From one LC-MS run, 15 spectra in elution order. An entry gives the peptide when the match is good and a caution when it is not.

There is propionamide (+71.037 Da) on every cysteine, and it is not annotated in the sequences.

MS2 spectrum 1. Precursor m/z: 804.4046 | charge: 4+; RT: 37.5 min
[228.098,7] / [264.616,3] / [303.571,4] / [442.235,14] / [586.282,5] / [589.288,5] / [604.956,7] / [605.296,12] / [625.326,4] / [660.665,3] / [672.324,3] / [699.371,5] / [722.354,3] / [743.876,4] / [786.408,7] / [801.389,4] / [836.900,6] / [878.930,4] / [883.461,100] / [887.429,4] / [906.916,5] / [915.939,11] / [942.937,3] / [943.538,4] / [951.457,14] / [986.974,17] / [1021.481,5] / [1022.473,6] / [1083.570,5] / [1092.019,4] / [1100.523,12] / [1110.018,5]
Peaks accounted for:
m/z 442.235: y9 2+
m/z 625.326: b6
m/z 672.324: b13-NH3 2+
m/z 699.371: y7
m/z 786.408: y8
m/z 801.389: b16 2+
m/z 836.900: b17 2+
m/z 883.461: y9
m/z 887.429: b18 2+
m/z 915.939: b19 2+
m/z 942.937: b20-NH3 2+
m/z 951.457: b20 2+
m/z 986.974: b21 2+
m/z 1021.481: b22-H2O 2+
m/z 1083.570: y11
m/z 1100.523: b24-H2O 2+
First choice: SSLSHLASQHQPSGPSATGAASASLPSGPVSSPR via the M+1 peak
Confidence: 90%

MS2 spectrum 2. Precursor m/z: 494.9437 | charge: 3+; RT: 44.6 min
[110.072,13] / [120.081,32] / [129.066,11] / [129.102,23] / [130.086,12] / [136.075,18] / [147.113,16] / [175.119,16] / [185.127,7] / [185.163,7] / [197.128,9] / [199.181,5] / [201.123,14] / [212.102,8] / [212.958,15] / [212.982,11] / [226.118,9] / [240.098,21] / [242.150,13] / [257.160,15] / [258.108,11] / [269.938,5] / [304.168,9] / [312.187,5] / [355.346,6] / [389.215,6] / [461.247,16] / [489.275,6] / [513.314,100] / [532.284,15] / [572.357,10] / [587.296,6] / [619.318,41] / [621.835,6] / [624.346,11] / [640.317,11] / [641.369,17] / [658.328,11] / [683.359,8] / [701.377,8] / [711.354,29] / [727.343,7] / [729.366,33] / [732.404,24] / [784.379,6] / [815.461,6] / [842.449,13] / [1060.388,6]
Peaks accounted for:
m/z 175.119: y1
m/z 242.150: internal VAA
m/z 257.160: y4 2+
m/z 513.314: y4
m/z 587.296: b4
m/z 624.346: y5-NH3
m/z 640.317: b5-H2O
m/z 641.369: y5
m/z 658.328: b5
m/z 711.354: b6-H2O
m/z 729.366: b6
m/z 842.449: b7
First choice: RW(+15.99)EVAALQPQLR
Confidence: 70%

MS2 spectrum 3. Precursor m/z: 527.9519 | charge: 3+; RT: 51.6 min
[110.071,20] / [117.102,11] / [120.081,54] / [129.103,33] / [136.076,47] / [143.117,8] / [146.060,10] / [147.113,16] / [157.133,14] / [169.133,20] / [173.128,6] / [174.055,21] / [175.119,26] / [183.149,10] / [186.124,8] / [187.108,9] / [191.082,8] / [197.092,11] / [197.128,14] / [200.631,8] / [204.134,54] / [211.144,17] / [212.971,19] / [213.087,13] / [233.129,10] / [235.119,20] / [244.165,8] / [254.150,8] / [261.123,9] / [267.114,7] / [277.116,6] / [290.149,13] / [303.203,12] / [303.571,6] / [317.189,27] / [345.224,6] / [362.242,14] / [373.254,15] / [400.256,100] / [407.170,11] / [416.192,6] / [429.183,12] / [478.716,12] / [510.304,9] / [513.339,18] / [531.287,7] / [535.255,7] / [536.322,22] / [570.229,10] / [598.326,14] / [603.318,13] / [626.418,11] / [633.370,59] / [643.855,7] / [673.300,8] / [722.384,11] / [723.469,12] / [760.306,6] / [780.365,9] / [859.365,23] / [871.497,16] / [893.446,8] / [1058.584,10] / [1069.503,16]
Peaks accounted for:
m/z 110.071: imm. H
m/z 129.103: y1-H2O
m/z 136.076: imm. Y
m/z 147.113: y1
m/z 186.124: y2-H2O
m/z 187.108: y2-NH3
m/z 200.631: y4 2+
m/z 204.134: y2
m/z 254.150: internal PVG
m/z 290.149: b2
m/z 303.203: y3
m/z 362.242: y7 2+
m/z 400.256: y4
m/z 407.170: internal PHGD
m/z 478.716: b8 2+
m/z 513.339: y5
m/z 535.255: b9 2+
m/z 570.229: internal PHGDY
m/z 598.326: y11 2+
m/z 626.418: y6
m/z 723.469: y7
m/z 859.365: b7
m/z 1058.584: y10
m/z 1069.503: b9
First choice: VW(+3.99)PHGDYPLIPVGK
Confidence: 85%

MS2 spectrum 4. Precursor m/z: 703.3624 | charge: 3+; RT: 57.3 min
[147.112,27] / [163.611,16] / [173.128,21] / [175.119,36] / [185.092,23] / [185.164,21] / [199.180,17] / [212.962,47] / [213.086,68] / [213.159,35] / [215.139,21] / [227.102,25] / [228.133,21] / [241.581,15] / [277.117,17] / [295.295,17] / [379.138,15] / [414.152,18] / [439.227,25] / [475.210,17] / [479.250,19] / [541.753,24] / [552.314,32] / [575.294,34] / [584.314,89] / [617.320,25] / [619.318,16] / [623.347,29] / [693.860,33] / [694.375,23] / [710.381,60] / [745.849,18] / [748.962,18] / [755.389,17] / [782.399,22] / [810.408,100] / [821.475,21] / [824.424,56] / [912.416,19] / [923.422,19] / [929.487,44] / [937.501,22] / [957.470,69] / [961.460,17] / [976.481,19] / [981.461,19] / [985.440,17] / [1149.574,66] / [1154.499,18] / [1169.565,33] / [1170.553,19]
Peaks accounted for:
m/z 175.119: y1
m/z 185.092: internal DP-CO
m/z 213.086: internal DP
m/z 215.139: internal IT
m/z 227.102: internal PE
m/z 228.133: internal LN
m/z 277.117: internal EF
m/z 439.227: y3
m/z 479.250: b8 2+
m/z 552.314: y4
m/z 575.294: y10 2+
m/z 584.314: b5
m/z 623.347: y5
m/z 710.381: y6
m/z 810.408: b7
m/z 824.424: y7
m/z 929.487: a8
m/z 937.501: y8
m/z 957.470: b8
m/z 1149.574: y10
m/z 1169.565: b10
First choice: IRAQDPEFPDLNSAITYR via the M+2 peak
Confidence: 99%

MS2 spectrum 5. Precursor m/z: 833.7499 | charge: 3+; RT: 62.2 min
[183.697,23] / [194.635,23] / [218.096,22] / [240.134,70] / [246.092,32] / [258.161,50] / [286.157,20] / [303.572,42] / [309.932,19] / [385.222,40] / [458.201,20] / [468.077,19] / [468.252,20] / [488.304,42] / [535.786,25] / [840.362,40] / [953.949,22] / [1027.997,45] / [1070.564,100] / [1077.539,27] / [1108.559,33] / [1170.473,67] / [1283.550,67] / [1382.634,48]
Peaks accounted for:
m/z 218.096: a2
m/z 246.092: b2
m/z 488.304: y4
m/z 535.786: y9 2+
m/z 840.362: b8
m/z 1027.997: y18 2+
m/z 1070.564: y9
m/z 1077.539: y19 2+
First choice: ACVVHGSDLKDMTPEQLDDILK via the M+1 peak
Confidence: 90%

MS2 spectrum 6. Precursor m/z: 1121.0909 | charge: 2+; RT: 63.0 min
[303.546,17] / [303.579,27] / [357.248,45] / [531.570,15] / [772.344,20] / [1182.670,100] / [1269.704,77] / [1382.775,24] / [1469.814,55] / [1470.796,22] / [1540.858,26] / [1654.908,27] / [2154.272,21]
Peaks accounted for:
m/z 357.248: y3
m/z 772.344: b8
m/z 1182.670: y11
m/z 1269.704: y12
m/z 1382.775: y13
m/z 1469.814: y14
m/z 1540.858: y15
m/z 1654.908: y16
First choice: SAADELNASLSPTVQAQ(+0.98)VTPIK
Confidence: 45%
Close rivals: SAADELNASLSPTVQ(+0.98)AQVTPIK (prob. 35%)
Localization is not certain.

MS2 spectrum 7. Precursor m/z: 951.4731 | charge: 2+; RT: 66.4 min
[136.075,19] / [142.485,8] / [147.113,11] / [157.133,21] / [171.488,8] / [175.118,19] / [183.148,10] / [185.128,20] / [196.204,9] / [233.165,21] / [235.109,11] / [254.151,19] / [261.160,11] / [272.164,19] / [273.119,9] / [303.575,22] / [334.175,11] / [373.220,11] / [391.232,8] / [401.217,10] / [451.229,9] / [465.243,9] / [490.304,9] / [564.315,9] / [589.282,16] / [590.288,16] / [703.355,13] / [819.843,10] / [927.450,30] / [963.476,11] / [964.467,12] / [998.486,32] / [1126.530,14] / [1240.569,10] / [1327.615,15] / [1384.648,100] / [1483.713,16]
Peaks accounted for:
m/z 136.075: imm. Y
m/z 157.133: a2
m/z 175.118: y1
m/z 185.128: b2
m/z 233.165: internal IF-CO
m/z 235.109: internal SF
m/z 254.151: b3-H2O
m/z 261.160: internal IF
m/z 272.164: b3
m/z 334.175: internal SFV
m/z 401.217: b4-H2O
m/z 451.229: y3
m/z 564.315: y4
m/z 927.450: y7
m/z 998.486: y8
m/z 1126.530: y9
m/z 1327.615: y11
m/z 1384.648: y12
m/z 1483.713: y13
First choice: AISFVGSNQAGE(+14.02)YIFER
Confidence: 80%
Close rivals: AISFVGSNQAGEYIFE(+14.02)R (prob. 5%)
Localization is not certain.

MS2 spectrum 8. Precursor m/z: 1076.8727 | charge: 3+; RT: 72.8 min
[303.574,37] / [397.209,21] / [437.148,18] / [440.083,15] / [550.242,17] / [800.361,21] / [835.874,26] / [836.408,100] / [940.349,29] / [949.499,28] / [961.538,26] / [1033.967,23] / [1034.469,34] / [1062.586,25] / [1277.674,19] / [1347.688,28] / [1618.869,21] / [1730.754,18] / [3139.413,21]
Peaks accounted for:
m/z 397.209: internal PIAD
m/z 437.148: b3
m/z 550.242: b4
m/z 800.361: b14 2+
m/z 835.874: b15 2+
m/z 836.408: y8
m/z 949.499: y9
m/z 1033.967: b19 2+
m/z 1034.469: b19 2+ 13C
m/z 1062.586: y10
First choice: DCFIVYQGHHGDVGAPIADVILPGAAYTEK via the M+1 peak
Confidence: 90%

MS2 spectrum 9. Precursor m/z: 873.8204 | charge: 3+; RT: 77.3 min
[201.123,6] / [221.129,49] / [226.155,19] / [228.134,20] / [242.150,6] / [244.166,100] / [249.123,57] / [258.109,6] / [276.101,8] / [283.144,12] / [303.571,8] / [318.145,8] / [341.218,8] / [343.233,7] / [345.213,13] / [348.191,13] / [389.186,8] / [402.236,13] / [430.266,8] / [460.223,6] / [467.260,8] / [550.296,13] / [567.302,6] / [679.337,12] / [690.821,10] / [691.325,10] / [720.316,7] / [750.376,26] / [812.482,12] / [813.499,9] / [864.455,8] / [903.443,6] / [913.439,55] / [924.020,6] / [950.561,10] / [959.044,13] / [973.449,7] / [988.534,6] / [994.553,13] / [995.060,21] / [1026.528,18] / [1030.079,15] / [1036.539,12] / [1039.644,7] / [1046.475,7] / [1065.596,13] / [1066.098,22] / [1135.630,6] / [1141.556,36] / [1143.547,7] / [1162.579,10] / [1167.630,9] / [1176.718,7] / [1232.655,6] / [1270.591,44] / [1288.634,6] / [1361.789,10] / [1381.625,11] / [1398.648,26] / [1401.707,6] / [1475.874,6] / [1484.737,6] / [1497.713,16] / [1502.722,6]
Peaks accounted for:
m/z 226.155: y2-H2O
m/z 244.166: y2
m/z 276.101: internal GM(+15.99)A
m/z 318.145: internal LGM(+15.99)
m/z 341.218: b4
m/z 343.233: y3
m/z 389.186: internal LGM(+15.99)A
m/z 430.266: y4
m/z 959.044: y18 2+
m/z 994.553: y19 2+
m/z 995.060: y19 2+ 13C
m/z 1030.079: y20 2+
m/z 1039.644: y10
m/z 1065.596: y21 2+
m/z 1066.098: y21 2+ 13C
m/z 1135.630: y23-CH4SO 2+
m/z 1167.630: y23 2+
m/z 1176.718: y11
m/z 1361.789: y13
First choice: AVLGM(+15.99)AAAAEELLGQHLVQGVISVPK via the M+2 peak
Confidence: 99%

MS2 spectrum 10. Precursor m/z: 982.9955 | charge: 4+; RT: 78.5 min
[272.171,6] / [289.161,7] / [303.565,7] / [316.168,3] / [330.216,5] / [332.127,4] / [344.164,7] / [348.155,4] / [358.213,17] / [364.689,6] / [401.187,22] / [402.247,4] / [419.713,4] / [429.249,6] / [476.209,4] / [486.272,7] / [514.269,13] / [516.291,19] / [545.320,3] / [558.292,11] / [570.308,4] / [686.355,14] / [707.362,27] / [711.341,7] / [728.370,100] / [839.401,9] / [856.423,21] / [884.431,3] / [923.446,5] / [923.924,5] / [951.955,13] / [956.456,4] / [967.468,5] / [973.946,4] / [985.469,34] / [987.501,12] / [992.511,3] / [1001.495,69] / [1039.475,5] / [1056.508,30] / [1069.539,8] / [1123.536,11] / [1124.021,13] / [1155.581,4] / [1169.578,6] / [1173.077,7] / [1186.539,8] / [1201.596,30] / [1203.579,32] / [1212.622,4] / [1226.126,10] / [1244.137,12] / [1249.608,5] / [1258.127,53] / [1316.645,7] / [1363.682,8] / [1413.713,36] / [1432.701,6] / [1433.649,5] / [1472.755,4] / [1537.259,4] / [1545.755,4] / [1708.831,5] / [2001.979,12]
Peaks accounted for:
m/z 289.161: y2
m/z 316.168: y5 2+
m/z 344.164: internal VPM(+15.99)
m/z 348.155: internal FAE
m/z 358.213: internal PLF
m/z 364.689: y6 2+
m/z 401.187: internal GVPM(+15.99)
m/z 402.247: y3
m/z 419.713: y7-H2O 2+
m/z 429.249: internal PLFA
m/z 514.269: internal PM(+15.99)VGL
m/z 516.291: y4
m/z 558.292: internal PLFAE
m/z 570.308: b5
m/z 686.355: internal PLFAEQ
m/z 707.362: y12 2+
m/z 711.341: y6-NH3
m/z 728.370: y6
m/z 839.401: y7-NH3
m/z 856.423: y7
m/z 923.446: b17 2+
m/z 951.955: b18 2+
m/z 956.456: b10
m/z 967.468: y8-H2O
m/z 985.469: y8
m/z 1001.495: b19 2+
m/z 1039.475: y9-NH3
m/z 1056.508: y9
m/z 1069.539: b11
m/z 1123.536: b21 2+
m/z 1173.077: b22 2+
m/z 1186.539: y10-NH3
m/z 1201.596: b23 2+
m/z 1203.579: y10
m/z 1249.608: b24-NH3 2+
m/z 1258.127: b24 2+
m/z 1316.645: y11
m/z 1413.713: y12
m/z 1432.701: b14
m/z 1545.755: b15
m/z 1708.831: b16
m/z 2001.979: b19
First choice: AFITHGGTNGIYEAIYHGVPM(+15.99)VGLPLFAEQPDNINR via the M+1 peak
Confidence: 98%

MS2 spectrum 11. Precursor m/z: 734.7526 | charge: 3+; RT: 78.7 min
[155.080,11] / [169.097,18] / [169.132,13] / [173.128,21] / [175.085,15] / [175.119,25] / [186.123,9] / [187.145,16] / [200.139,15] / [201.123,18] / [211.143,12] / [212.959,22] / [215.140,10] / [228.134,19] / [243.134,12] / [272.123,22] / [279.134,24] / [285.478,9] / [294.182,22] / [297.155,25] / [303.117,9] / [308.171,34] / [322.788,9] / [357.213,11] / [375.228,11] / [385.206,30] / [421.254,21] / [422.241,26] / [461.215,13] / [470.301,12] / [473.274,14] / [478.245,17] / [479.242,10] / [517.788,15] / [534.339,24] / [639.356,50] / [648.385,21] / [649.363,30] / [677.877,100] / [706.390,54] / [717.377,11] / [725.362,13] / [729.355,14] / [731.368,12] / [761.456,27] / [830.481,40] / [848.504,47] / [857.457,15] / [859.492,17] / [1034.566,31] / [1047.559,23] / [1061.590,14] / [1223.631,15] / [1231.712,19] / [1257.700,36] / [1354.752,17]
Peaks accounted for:
m/z 173.128: internal LS-CO
m/z 200.139: internal LN-CO
m/z 201.123: internal LS
m/z 211.143: internal PL
m/z 228.134: internal LN
m/z 294.182: y2
m/z 308.171: b3
m/z 421.254: b4
m/z 422.241: internal PPLN
m/z 473.274: b9 2+
m/z 478.245: y3-H2O
m/z 534.339: b5
m/z 648.385: b6
m/z 649.363: internal PPLNLN
m/z 677.877: y11 2+
m/z 706.390: y5
m/z 761.456: b7
m/z 830.481: b8-H2O
m/z 848.504: b8
m/z 1047.559: y8
m/z 1257.700: y10
m/z 1354.752: y11
First choice: VAHILNLSPPLNLNPLW(+15.99)FK
Confidence: 70%

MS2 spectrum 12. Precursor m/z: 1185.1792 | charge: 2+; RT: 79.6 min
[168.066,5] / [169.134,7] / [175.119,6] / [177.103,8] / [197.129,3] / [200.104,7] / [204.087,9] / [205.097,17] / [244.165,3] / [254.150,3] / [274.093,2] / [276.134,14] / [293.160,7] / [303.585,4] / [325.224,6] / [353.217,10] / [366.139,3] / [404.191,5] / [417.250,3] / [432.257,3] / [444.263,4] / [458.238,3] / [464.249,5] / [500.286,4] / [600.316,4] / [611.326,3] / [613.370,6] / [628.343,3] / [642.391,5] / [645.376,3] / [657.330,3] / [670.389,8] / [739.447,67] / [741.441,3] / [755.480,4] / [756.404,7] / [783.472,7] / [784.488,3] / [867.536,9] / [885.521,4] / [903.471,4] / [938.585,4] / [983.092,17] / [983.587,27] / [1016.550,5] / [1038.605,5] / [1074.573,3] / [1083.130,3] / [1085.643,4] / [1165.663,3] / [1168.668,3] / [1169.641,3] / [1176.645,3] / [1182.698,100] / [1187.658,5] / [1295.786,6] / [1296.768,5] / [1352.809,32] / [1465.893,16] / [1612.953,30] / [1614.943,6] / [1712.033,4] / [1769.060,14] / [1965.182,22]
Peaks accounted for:
m/z 169.134: internal PV-CO
m/z 175.119: y1
m/z 177.103: a2
m/z 197.129: internal PV
m/z 200.104: internal AQ
m/z 205.097: b2
m/z 254.150: internal PVG
m/z 276.134: b3
m/z 353.217: internal PVGV
m/z 404.191: b4
m/z 417.250: internal GVFL
m/z 432.257: y4
m/z 444.263: internal PFAK
m/z 500.286: internal PVGVF
m/z 600.316: b6
m/z 613.370: internal PVGVFL
m/z 642.391: y6
m/z 657.330: b7
m/z 739.447: y7
m/z 756.404: b8
m/z 867.536: y8
m/z 903.471: b9
m/z 938.585: y9
m/z 983.092: y19 2+
m/z 983.587: y19 2+ 13C
m/z 1016.550: b10
m/z 1038.605: y20-NH3 2+
m/z 1085.643: y10
m/z 1165.663: y11-NH3
m/z 1168.668: b12-H2O
m/z 1169.641: b12-NH3
m/z 1182.698: y11
m/z 1295.786: y12
m/z 1352.809: y13
m/z 1465.893: y14
m/z 1612.953: y15
m/z 1712.033: y16
m/z 1769.060: y17
m/z 1965.182: y19
First choice: GFAQPVGVFLGIPFAKPPLGSLR via the M+1 peak
Confidence: 99%

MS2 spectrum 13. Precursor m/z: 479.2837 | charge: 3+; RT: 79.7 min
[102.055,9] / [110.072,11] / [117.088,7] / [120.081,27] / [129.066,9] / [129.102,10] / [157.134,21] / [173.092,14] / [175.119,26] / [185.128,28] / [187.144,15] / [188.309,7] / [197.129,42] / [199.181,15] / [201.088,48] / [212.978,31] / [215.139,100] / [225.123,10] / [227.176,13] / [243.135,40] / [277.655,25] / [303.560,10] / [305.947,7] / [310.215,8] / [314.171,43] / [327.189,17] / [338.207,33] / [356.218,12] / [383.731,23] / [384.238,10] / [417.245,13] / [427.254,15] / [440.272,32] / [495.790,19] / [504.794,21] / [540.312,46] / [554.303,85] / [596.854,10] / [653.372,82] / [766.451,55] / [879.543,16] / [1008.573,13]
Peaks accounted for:
m/z 102.055: a1
m/z 110.072: imm. H
m/z 157.134: internal LA-CO
m/z 173.092: internal AE-CO
m/z 175.119: y1
m/z 185.128: internal LA
m/z 199.181: internal LL-CO
m/z 201.088: internal AE
m/z 215.139: a2
m/z 225.123: b2-H2O
m/z 227.176: internal LL
m/z 243.135: b2
m/z 277.655: y4 2+
m/z 314.171: internal LAE
m/z 327.189: y5 2+
m/z 338.207: b3-H2O
m/z 356.218: b3
m/z 383.731: y6 2+
m/z 417.245: y3
m/z 427.254: b4
m/z 440.272: y7 2+
m/z 495.790: y8-H2O 2+
m/z 504.794: y8 2+
m/z 540.312: y9 2+
m/z 554.303: y4
m/z 596.854: y10 2+
m/z 653.372: y5
m/z 766.451: y6
m/z 879.543: y7
m/z 1008.573: y8
First choice: ELLAELLVHLER via the M+1 peak
Confidence: 99%

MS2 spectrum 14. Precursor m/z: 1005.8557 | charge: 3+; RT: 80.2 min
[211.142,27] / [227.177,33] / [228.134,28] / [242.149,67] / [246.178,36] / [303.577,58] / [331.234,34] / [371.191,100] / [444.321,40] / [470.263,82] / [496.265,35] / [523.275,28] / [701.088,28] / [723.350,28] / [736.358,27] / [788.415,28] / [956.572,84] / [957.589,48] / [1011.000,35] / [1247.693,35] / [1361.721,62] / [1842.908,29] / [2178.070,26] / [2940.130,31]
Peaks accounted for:
m/z 227.177: internal LL
m/z 228.134: internal IN
m/z 242.149: b2
m/z 331.234: y3
m/z 371.191: b3
m/z 444.321: y4
m/z 470.263: b4
m/z 956.572: y9
m/z 1247.693: y11
m/z 1361.721: y12
First choice: LQEVPVEAVDASGCAINYQGLDNLLALK via the M+1 peak
Confidence: 90%

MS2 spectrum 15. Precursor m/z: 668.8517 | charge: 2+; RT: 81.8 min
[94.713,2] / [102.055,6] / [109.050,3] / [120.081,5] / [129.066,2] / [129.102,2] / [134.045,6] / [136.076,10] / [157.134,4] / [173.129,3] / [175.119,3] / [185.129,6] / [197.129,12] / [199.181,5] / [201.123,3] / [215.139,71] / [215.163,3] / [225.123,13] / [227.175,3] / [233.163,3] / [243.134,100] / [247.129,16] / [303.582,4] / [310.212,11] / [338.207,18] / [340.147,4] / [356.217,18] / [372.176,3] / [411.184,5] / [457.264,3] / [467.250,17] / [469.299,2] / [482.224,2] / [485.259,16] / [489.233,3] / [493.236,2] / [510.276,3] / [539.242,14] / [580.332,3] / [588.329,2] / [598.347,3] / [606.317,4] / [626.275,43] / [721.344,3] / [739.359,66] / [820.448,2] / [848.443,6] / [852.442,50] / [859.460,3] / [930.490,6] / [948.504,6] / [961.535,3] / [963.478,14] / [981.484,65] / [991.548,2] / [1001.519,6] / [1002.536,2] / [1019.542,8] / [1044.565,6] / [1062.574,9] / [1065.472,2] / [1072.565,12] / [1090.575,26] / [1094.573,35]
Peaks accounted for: -
First choice: no confident match

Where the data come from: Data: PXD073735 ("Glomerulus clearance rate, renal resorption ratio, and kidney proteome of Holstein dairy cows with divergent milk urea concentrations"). The origin of the sample is Bos taurus. The sample: strain: German Holstein; material: kidney cortex and medulla; medium: total mixed ration, 15% crude protein. The protease used was trypsin. Run on Q Exactive HF.